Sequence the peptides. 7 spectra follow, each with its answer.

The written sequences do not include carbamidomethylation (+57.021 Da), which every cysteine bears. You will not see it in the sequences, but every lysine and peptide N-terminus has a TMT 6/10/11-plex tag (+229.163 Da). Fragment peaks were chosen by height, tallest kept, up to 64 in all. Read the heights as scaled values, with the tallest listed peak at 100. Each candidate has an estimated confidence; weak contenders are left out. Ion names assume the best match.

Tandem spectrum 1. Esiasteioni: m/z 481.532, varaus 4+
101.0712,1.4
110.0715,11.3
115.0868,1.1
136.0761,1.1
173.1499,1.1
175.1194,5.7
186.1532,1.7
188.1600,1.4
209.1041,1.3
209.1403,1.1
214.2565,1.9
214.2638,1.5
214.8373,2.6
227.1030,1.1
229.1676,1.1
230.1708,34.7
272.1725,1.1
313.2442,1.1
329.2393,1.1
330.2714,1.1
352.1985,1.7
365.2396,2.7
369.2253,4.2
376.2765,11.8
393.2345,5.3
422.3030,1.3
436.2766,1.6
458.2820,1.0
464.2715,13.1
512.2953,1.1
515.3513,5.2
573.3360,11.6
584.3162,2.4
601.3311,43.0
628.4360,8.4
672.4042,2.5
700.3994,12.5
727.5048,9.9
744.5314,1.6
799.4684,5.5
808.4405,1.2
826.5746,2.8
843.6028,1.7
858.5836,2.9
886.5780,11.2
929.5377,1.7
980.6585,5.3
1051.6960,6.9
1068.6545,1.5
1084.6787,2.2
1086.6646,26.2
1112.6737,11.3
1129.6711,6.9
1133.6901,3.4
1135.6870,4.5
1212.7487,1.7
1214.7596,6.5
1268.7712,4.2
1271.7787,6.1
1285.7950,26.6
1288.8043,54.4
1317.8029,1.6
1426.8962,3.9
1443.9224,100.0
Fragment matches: 101.0712: immonium Q, 175.1194: y1, 230.1708: whole tag, 272.1725: y2, 329.2393: b1, 352.1985: y3-NH3, 369.2253: y3, 458.2820: b2, 584.3162: y5, 858.5836: a4, 886.5780: b4, 1084.6787: a6, 1112.6737: b6
ID: VEAKPEVQSQPPR
Assignment confidence: 0.90
Mods: only the fixed ones
Calculated mass: 1922.0991 Da
Matched intensity: 16%
Species: Homo sapiens
Observed mass: 1922.099 Da

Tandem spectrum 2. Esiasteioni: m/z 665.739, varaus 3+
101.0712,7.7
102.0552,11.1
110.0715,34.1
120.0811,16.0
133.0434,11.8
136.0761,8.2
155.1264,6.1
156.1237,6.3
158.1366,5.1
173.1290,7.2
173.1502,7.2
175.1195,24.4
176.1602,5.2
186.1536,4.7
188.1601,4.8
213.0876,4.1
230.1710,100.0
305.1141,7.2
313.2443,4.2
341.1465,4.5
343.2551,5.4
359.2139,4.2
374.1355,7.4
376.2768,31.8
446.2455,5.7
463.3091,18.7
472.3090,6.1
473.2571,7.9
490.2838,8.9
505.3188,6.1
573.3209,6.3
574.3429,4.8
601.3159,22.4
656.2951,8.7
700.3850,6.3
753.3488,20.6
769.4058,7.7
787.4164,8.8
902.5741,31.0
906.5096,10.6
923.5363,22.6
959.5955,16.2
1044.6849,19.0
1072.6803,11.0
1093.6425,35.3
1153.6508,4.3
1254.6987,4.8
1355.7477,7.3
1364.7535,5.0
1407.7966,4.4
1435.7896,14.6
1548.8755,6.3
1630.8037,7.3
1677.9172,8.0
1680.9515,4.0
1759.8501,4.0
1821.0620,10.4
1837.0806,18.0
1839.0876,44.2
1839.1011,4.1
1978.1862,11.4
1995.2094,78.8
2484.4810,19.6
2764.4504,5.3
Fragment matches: 136.0761: immonium Y, 175.1195: y1, 230.1710: whole tag, 343.2551: b1, 902.5741: b4, 906.5096: y5-NH3, 923.5363: y5, 959.5955: b5, 1044.6849: a6, 1072.6803: b6, 1093.6425: y7, 1995.2094: precursor
ID: LKSDGIPMYKR
Assignment confidence: 0.99
Mods: only the fixed ones
Calculated mass: 1994.1955 Da
Matched intensity: 41%
Species: Homo sapiens
Observed mass: 1994.195 Da

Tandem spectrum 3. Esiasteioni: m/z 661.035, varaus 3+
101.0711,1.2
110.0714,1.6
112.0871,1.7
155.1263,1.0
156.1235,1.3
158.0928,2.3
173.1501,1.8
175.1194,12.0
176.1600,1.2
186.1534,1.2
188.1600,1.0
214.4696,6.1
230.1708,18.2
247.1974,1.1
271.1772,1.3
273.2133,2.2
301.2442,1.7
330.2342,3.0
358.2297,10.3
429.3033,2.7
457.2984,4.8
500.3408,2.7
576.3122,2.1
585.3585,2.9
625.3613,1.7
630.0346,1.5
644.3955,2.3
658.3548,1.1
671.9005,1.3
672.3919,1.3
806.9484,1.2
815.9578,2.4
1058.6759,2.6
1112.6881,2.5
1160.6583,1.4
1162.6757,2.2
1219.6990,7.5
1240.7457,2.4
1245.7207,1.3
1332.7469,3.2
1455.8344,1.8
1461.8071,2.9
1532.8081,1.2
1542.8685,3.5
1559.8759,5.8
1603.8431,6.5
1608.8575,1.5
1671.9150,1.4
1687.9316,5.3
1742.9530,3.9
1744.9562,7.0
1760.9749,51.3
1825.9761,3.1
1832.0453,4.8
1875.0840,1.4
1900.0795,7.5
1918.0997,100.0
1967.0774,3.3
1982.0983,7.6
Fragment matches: 101.0711: immonium Q, 112.0871: immonium R-NH3, 158.0928: y1-NH3, 175.1194: y1, 230.1708: whole tag, 271.1772: y2-NH3, 330.2342: a1, 358.2297: b1, 429.3033: a2, 457.2984: b2, 576.3122: y5, 585.3585: b3, 644.3955: a4, 672.3919: b4, 1112.6881: b6-CH4SO, 1162.6757: y8, 1240.7457: b7-CH4SO, 1245.7207: y9-CH4SO, 1332.7469: y10-CH4SO, 1455.8344: b9-CH4SO, 1542.8685: b10-CH4SO, 1559.8759: y12-CH4SO
ID: QVQSM(+15.99)KQTNSSLR
Assignment confidence: 0.90
Mods: oxidation on M5
Calculated mass: 1980.0828 Da
Matched intensity: 26%
Species: Homo sapiens
Observed mass: 1980.083 Da

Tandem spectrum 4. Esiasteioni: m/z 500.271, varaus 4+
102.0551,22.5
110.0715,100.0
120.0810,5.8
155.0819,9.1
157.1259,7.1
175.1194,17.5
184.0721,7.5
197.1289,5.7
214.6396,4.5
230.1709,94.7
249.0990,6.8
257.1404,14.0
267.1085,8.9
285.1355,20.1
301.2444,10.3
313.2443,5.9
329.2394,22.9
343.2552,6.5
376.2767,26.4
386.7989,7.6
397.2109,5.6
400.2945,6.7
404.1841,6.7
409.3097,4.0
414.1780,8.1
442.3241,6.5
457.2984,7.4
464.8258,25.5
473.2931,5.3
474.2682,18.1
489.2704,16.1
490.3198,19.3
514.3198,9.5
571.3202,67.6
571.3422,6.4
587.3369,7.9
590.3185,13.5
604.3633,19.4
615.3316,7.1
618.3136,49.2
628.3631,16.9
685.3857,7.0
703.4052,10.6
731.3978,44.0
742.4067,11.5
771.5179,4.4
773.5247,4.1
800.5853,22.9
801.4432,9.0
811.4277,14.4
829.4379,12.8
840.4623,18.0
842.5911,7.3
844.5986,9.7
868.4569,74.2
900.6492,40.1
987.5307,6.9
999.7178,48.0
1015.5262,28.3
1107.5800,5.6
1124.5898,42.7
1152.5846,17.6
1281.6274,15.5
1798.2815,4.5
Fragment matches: 102.0551: immonium E, 110.0715: immonium H, 120.0810: immonium F, 230.1709: whole tag, 301.2444: a1, 329.2394: b1, 376.2767: y1, 414.1780: internal FHE, 473.2931: y2-NH3, 489.2704: b2, 490.3198: y2, 587.3369: y3-NH3, 590.3185: a3, 604.3633: y3, 618.3136: b3, 703.4052: a4, 731.3978: b4, 840.4623: a5, 868.4569: b5, 987.5307: a6, 1015.5262: b6, 1124.5898: a7, 1152.5846: b7, 1281.6274: b8
ID: VCEIHFHEINNK
Assignment confidence: 0.99
Mods: only the fixed ones
Calculated mass: 1997.0559 Da
Matched intensity: 57%
Observed mass: 1997.055 Da

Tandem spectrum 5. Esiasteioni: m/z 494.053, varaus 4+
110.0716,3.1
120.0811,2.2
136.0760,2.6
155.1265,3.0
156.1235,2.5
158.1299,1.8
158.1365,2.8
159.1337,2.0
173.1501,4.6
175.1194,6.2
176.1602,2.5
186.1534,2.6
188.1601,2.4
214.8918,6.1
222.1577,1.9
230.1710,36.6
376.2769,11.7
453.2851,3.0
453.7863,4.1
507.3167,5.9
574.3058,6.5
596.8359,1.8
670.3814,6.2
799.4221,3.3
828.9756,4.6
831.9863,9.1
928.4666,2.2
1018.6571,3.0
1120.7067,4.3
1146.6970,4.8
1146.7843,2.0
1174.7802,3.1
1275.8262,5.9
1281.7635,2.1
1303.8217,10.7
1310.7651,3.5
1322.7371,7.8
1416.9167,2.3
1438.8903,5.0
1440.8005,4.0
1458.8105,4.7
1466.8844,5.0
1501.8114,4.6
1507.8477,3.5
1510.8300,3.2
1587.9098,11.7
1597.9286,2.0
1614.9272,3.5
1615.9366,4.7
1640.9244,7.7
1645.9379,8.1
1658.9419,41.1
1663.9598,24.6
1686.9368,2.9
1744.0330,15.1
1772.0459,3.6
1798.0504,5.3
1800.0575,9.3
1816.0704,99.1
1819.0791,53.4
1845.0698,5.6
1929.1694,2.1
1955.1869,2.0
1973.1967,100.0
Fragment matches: 136.0760: immonium Y, 230.1710: whole tag, 376.2769: y1, 507.3167: y2, 670.3814: y3, 799.4221: y4, 928.4666: y5, 1146.7843: a4, 1174.7802: b4, 1275.8262: a5, 1303.8217: b5, 1438.8903: a6, 1466.8844: b6, 1597.9286: b7, 1973.1967: precursor
ID: TKKEEYMK
Assignment confidence: 0.90
Mods: only the fixed ones
Calculated mass: 1972.1839 Da
Matched intensity: 32%
Species: Homo sapiens
Observed mass: 1972.183 Da

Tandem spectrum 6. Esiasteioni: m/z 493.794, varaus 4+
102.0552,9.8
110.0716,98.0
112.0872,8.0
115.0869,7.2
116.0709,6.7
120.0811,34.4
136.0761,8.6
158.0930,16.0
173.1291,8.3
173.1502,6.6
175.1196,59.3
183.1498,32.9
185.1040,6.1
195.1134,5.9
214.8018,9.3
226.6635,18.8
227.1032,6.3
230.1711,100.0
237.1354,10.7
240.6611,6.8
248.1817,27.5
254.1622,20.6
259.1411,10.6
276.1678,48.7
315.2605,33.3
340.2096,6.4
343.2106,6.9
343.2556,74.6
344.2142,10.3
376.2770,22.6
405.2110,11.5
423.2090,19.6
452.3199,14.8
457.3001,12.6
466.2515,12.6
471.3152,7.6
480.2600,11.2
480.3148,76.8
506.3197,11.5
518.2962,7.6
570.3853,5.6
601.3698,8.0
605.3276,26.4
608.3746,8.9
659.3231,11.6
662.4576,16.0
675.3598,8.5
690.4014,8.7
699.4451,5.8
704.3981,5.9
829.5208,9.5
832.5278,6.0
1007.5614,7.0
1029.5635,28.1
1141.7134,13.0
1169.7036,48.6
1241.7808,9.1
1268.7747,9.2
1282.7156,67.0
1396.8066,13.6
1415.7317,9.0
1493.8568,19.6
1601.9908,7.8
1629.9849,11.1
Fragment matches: 102.0552: immonium E, 110.0716: immonium H, 112.0872: immonium R-NH3, 158.0930: y1-NH3, 175.1196: y1, 227.1032: internal PE, 230.1711: whole tag, 240.6611: b2^2, 254.1622: internal PR, 259.1411: y2-NH3, 276.1678: y2, 315.2605: a1, 343.2556: b1, 405.2110: y3, 452.3199: a2, 480.2600: internal PRPE, 480.3148: b2, 518.2962: y4, 605.3276: y5, 704.3981: y6, 1029.5635: y9, 1141.7134: a8, 1169.7036: b8, 1268.7747: b9, 1282.7156: y11
ID: IHPLPRPEVVSLETR
Assignment confidence: 0.99
Mods: only the fixed ones
Calculated mass: 1971.1468 Da
Matched intensity: 64%
Species: Homo sapiens
Observed mass: 1971.147 Da

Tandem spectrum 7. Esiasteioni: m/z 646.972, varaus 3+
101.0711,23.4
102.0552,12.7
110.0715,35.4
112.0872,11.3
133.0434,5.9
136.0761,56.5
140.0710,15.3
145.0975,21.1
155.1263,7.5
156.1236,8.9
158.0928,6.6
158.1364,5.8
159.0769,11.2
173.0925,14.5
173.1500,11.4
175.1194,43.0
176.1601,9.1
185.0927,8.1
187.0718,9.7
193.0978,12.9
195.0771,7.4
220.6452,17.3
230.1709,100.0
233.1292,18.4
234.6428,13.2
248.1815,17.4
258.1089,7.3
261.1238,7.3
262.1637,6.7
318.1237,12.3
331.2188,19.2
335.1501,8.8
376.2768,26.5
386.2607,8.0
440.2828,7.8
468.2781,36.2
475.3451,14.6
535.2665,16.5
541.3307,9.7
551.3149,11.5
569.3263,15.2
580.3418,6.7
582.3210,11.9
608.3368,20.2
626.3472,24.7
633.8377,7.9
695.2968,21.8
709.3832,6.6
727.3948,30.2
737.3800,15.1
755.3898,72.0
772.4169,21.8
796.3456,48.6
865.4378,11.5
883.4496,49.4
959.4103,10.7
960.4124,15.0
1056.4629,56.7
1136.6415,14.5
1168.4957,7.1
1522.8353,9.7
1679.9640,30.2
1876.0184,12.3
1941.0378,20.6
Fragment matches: 101.0711: immonium Q, 102.0552: immonium E, 110.0715: immonium H, 112.0872: immonium R-NH3, 133.0434: immonium C(cam), 136.0761: immonium Y, 158.0928: y1-NH3, 159.0769: internal TG, 175.1194: y1, 187.0718: internal GE, 230.1709: whole tag, 233.1292: internal PY-CO, 234.6428: b2^2, 258.1089: internal EQ, 261.1238: internal PY, 318.1237: y2-NH3, 331.2188: b1, 335.1501: y2, 440.2828: a2, 468.2781: b2, 535.2665: y4, 541.3307: a3, 551.3149: b3-H2O, 569.3263: b3, 608.3368: b4-H2O, 626.3472: b4, 695.2968: y5, 727.3948: a5, 737.3800: b5-H2O, 755.3898: b5, 796.3456: y6, 865.4378: b6-H2O, 883.4496: b6, 959.4103: y7, 1056.4629: y8
ID: THTGEQPYTCSICR
Assignment confidence: 0.99
Mods: only the fixed ones
Calculated mass: 1937.8927 Da
Matched intensity: 70%
Observed mass: 1937.894 Da

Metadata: The analysed material came from Homo sapiens. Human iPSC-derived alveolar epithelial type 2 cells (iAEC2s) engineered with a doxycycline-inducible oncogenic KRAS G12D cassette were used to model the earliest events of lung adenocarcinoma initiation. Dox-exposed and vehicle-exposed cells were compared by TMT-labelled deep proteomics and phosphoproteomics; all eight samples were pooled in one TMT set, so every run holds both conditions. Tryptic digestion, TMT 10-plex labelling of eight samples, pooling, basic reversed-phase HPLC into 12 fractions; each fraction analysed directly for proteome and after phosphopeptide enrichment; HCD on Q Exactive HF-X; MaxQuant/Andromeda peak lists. Enzyme used for proteolysis: trypsin. MS instrument: Q Exactive HF-X. Processing: isotope clusters collapsed and converted to charge 1; other peaks left as measured.